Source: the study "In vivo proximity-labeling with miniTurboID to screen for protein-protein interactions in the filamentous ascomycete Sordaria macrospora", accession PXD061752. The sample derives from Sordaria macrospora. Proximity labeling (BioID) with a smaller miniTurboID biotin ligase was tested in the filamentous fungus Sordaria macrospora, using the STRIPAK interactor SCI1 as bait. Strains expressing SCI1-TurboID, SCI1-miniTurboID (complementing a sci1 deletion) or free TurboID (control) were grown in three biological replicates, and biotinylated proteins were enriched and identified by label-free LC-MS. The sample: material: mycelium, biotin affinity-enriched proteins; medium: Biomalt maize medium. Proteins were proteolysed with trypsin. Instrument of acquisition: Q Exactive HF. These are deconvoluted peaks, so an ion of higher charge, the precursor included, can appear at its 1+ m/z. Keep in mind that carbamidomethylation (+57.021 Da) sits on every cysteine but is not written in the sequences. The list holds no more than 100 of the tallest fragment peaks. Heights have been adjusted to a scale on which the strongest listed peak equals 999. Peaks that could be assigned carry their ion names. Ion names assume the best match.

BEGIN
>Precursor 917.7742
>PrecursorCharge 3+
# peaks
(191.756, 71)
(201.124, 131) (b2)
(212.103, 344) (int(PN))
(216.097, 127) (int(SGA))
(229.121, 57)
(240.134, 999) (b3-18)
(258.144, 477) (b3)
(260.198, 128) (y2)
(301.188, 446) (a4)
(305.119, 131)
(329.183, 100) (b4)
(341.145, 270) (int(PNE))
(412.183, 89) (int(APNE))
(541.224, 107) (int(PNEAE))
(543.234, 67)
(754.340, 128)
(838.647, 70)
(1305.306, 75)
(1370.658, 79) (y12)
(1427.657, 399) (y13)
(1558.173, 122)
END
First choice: LSGAPNEAENVEIGPPDDESARNELK, probability 60% or anything else, probability 40%